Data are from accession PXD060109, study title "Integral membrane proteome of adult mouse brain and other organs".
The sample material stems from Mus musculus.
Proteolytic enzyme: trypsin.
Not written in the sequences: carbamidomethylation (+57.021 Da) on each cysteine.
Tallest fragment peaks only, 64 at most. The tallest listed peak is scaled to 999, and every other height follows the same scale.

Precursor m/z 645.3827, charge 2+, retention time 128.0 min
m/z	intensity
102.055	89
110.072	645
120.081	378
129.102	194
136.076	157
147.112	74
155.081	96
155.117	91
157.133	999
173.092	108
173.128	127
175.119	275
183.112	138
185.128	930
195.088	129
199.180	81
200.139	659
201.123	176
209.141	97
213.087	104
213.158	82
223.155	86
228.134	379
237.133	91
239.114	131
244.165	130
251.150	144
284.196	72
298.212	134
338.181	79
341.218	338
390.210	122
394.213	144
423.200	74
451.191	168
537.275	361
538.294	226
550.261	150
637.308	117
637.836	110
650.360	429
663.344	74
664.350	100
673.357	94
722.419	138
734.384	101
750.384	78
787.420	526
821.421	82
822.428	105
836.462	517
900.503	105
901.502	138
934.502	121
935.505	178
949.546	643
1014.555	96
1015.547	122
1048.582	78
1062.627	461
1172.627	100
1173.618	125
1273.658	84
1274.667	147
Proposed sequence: NLLLNALYTVR
How sure: confident
Modified residues: none | Theoretical neutral mass: 1288.7503 Da | Matched intensity: 28% | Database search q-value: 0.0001 | Protein match: Sortilin-related receptor (Sorl1, O88307) | Location: 1712-1722 | Precursor neutral mass: 1288.751 Da
Fragment matches: 200.139 -> a2, 949.546 -> y8, 836.462 -> y7, 1062.627 -> y9, 228.134 -> b2, 341.218 -> b3, 175.119 -> y1, 538.294 -> y4, 136.076 -> immonium Y, 722.419 -> y6
Another precursor seems to contribute: LALSPDTHVLALATGTNIHLFNTR [z=4] - 185.128 -> b2, 298.212 -> b3, 390.210 -> y3, 537.275 -> y4, 650.360 -> y5, 787.420 -> y6, 900.503 -> y7, 934.502 -> b9, 1273.658 -> y11